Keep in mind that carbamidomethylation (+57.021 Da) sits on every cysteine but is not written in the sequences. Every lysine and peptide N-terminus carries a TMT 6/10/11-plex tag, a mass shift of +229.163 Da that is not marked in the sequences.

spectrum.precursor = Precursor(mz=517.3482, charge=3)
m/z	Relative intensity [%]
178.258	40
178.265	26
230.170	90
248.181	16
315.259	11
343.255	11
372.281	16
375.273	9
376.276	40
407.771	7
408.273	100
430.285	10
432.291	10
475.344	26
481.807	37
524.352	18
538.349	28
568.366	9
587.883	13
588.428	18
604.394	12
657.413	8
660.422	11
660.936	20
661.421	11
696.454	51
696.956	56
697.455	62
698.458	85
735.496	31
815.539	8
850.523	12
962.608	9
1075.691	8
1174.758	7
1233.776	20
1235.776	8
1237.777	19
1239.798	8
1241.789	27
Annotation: 376.276 y1+, 475.344 y2+, 588.428 y3+, 735.496 y4+, 850.523 y5+, 604.394 y6++, 343.255 b1+, 815.539 b3+, 408.273 b3++, 962.608 b4+, 481.807 b4++, 1075.691 b5+, 538.349 b5++, 1174.758 b6+, 587.883 b6++, 315.259 a1+, 230.170 whole tag
Interpretation: LKDFLVK
Confidence: very strong, 99%
Modified residues: only the fixed ones; Molecular formula: C66[13C]12H131N12[15N]3O16; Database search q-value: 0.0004; Precursor neutral mass: 1549.023 Da; Order taken from the database: none

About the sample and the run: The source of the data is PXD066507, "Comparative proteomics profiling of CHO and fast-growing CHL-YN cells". The sample analysed here came from Cricetulus griseus. Digested with trypsin. Instrument: Orbitrap Fusion Lumos, HCD.